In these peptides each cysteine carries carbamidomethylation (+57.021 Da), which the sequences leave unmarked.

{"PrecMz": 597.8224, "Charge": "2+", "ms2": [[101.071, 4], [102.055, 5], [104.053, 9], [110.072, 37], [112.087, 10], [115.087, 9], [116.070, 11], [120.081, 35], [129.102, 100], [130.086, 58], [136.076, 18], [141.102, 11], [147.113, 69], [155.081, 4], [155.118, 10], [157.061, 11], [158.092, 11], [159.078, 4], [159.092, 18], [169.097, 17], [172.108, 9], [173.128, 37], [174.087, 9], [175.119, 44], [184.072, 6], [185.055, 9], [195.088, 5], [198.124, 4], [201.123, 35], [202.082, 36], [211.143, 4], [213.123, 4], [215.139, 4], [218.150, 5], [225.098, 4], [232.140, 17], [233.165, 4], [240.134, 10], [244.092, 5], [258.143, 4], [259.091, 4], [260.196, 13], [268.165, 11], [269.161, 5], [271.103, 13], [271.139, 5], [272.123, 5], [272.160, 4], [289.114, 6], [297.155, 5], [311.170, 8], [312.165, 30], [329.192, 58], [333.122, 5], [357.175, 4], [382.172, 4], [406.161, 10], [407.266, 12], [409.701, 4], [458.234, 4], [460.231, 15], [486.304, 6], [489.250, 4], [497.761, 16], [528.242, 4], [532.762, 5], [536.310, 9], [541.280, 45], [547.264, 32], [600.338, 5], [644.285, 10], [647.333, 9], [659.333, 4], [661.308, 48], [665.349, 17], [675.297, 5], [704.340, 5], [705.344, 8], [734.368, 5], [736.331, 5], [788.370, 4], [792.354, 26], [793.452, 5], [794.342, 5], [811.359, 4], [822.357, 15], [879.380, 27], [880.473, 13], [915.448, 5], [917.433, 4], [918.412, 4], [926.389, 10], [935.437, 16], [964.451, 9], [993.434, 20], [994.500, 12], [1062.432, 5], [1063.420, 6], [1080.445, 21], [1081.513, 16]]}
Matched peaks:
m/z 147.11: y1+
m/z 260.20: y2+
m/z 407.27: y3+
m/z 536.31: y4+
m/z 665.35: y5+
m/z 793.45: y6+
m/z 880.47: y7+
m/z 497.76: y8++
m/z 541.28: y9++
m/z 201.12: b2+
m/z 659.33: b6+
m/z 788.37: b7+
m/z 935.44: b8+
m/z 129.10: y1-H2O+
m/z 130.09: y1-NH3+
m/z 647.33: y5-H2O+
m/z 489.25: y8-NH3++
m/z 532.76: y9-NH3++
m/z 297.16: b3-H2O+
m/z 917.43: b8-H2O+
m/z 918.41: b8-NH3+
m/z 173.13: a2+
m/z 271.10: internal SNS-H2O
m/z 289.11: internal SNS
m/z 406.16: internal EEF
m/z 102.06: immonium E
m/z 120.08: immonium F
Proposed peptide: ISNSKEEFIK (prob. 0.99)
Molecular formula: C53H87N13O18; Theoretical neutral mass: 1193.6292 Da; Error: +0.9 ppm; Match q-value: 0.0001; Protein match: DUF1761-domain-containing protein (NCU08949, V5IPL7); Organism: Neurospora crassa; Observed mass: 1193.630 Da; Residues the ladder does not order: none

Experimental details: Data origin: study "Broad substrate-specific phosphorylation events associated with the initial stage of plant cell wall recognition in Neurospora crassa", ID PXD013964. The material is from Neurospora crassa. Conditions of this sample: strain: FGSC 2489; genotype: wild type; medium: Vogel's salts, pre-grown on 2% sucrose; treatment: glucomannodextrins; dose: 2 mM; time: 2 minute. Digestion was done with trypsin. Measured on Q Exactive.